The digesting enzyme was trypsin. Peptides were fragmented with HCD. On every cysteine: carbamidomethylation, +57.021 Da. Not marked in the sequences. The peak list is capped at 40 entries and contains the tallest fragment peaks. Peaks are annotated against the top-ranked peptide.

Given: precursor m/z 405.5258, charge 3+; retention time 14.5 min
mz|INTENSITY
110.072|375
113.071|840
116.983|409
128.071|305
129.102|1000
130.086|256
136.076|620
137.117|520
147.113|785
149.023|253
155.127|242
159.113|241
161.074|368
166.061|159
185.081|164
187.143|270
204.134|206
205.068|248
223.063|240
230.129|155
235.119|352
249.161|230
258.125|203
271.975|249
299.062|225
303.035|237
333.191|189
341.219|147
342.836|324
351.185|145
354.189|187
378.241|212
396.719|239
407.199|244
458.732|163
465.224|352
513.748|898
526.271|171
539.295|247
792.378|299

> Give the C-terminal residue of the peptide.
Residue: lysine (K).

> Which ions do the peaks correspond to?
ion	m/z
y1 +K	147.113
y2 +G	204.134
y6	792.378
y7^2 +H	465.224
y8^2 +P	513.748
y8^3	342.836
y1-18	129.102
y1-17	130.086
a2	161.074
a3	258.125
H immonium	110.072
Y immonium	136.076

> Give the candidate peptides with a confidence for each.
1. GMPHKCYHGK, 99%